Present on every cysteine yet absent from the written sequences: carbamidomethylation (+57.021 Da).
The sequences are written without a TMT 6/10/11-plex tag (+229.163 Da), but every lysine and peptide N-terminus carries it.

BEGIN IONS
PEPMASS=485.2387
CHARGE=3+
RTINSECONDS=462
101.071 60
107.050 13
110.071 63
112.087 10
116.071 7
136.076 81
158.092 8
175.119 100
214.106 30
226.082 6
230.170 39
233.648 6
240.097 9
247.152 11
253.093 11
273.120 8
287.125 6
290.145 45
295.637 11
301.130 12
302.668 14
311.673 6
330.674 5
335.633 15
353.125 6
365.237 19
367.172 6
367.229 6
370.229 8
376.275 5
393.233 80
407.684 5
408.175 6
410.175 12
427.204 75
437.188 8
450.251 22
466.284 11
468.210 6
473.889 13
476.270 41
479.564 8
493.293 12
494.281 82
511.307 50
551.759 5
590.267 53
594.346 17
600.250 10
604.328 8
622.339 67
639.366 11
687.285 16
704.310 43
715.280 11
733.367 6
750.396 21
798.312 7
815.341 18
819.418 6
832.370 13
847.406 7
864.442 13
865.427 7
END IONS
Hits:
  YTQQNYHDR (0.99)
Mods: only the fixed ones
Theoretical neutral mass: 1452.6949 Da
Precursor mass error: -0.4 ppm
Cleavages seen: 8 of 8
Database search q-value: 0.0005
Precursor neutral mass: 1452.694 Da
Residues the ladder does not order: none
What each peak is: 175.119 = y1 | 290.145 = y2 | 427.204 = y3 | 214.106 = y3^2+ | 590.267 = y4 | 295.637 = y4^2+ | 704.310 = y5 | 832.370 = y6 | 393.233 = b1 | 494.281 = b2 | 622.339 = b3 | 750.396 = b4 | 864.442 = b5 | 158.092 = y1-NH3 | 273.120 = y2-NH3 | 410.175 = y3-NH3 | 287.125 = y4-NH3^2+ | 687.285 = y5-NH3 | 815.341 = y6-NH3 | 407.684 = y6-H2O^2+ | 408.175 = y6-NH3^2+ | 476.270 = b2-H2O | 604.328 = b3-H2O | 733.367 = b4-NH3 | 847.406 = b5-NH3 | 365.237 = a1 | 466.284 = a2 | 594.346 = a3 | 479.564 = precursor-NH3^3+ | 253.093 = HD internal | 301.130 = YH internal | 101.071 = imm. Q | 110.071 = imm. H | 112.087 = imm. R-NH3 | 136.076 = imm. Y | 230.170 = tag ion

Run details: The biological material was derived from Gallus gallus. The protease here was trypsin. Fragmentation: HCD; instrument: Q Exactive Plus.